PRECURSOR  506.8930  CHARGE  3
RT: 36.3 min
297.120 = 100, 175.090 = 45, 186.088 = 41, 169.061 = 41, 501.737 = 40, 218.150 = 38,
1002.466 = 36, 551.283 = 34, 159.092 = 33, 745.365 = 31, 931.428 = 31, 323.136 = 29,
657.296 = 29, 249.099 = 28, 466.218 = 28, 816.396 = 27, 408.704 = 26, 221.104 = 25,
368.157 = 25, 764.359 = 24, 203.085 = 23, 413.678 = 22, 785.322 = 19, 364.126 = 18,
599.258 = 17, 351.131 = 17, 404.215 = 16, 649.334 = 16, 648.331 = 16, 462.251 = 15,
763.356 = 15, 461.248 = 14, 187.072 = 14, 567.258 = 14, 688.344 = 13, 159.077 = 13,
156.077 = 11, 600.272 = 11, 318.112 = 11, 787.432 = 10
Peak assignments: 218.15: y_2, 404.22: y_4, 551.28: y_5, 688.34: y_6, 745.37: y_7, 816.40: y_8, 408.70: y_8^2+, 931.43: y_9, 466.22: y_9^2+, 1002.47: y_10, 501.74: y_10^2+, 567.26: y_11^2+, 187.07: b_2, 169.06: b_2-H2O, 297.12: b_3-H2O, 368.16: b_4-H2O, 159.08: a_2, 175.09: internal AM-CO, 186.09: internal GQ, 203.09: internal AM, 318.11: internal MAD
ID: EGQAMADAGHFGEAK, 0.99
PTMs: none | Monoisotopic mass: 1517.6569 Da | Mass error: +0.2 ppm | Cleavages seen: 10 of 14 | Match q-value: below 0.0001 | Protein: Spectrin beta chain (sptbn1, A0AB13A3L2) | Position in protein: 621-635 | Protein's organism: Danio rerio | Neutral mass: 1517.657 Da

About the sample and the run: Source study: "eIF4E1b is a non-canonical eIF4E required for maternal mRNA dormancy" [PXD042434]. The sample comes from Danio rerio. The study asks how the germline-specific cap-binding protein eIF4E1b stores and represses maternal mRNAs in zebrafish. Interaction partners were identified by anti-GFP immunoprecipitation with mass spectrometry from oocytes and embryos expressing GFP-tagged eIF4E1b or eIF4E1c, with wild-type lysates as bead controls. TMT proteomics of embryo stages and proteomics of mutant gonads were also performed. Anti-GFP agarose immunoprecipitation from oocyte or embryo lysates, on-bead tryptic digestion; nanoLC (PepMap C18, 120 min gradient) on Orbitrap Exploris 480 or Orbitrap Eclipse with FAIMS, data-dependent acquisition. Digestion enzyme: trypsin. Fragmentation by HCD.